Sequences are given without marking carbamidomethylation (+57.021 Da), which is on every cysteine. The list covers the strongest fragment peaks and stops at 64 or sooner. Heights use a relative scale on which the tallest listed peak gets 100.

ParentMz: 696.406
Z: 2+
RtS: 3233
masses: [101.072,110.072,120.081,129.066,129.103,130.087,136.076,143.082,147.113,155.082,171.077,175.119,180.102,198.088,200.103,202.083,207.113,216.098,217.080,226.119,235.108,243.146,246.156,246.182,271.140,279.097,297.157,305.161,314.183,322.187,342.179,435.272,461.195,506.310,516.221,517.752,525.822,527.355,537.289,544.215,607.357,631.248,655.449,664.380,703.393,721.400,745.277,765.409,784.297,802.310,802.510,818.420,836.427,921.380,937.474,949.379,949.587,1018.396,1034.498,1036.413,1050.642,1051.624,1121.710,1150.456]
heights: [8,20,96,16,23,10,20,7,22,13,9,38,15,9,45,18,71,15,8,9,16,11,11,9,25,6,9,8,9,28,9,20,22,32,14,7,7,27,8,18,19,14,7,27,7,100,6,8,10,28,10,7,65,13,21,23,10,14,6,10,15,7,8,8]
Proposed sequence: GAAAATFFKPALVK (99%)
Modified residues: none | Molecular formula: C67H106N16O16 | Calculated monoisotopic mass: 1390.7973 Da | Share of listed intensity explained: 29% | Bonds covered: 9 of 13 | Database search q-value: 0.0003 | Stretches of unproven order: G1-A2, P10-L12
Marked peaks: y1 (147.113); y2 (246.182); y5 (527.355); y6 (655.449); y8 (949.587); y9 (1050.642); y9++ (525.822); b2 (129.066); b3 (200.103); b4 (271.140); b5 (342.179); y1-H2O (129.103); y1-NH3 (130.087); a2 (101.072); a4 (243.146); a5 (314.183); Imm-F (120.081)
Likely co-fragmented peptide: SFDGHSGGGFSNTDGGTAIFR [z=3] - y1 (175.119); b2 (235.108); y2 (322.187); y3 (435.272); y4 (506.310); b5 (544.215); y5 (607.357); b6 (631.248); y6 (664.380); y7 (721.400); b9 (802.310); y8 (836.427); y9 (937.474); b10 (949.379); b11 (1036.413); b12 (1150.456)

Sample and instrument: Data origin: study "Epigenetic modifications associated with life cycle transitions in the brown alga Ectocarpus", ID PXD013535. Sample from Ectocarpus siliculosus. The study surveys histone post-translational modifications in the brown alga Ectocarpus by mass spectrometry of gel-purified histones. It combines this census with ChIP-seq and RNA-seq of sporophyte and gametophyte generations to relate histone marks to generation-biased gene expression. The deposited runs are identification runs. Sample details: strain: Ec32; material: histones from isolated nuclei; extract: acid-extracted histones, SDS-PAGE gel band, protease digest. Cleaved with trypsin. Fragmentation was carried out by HCD, with Q Exactive HF-X as the instrument.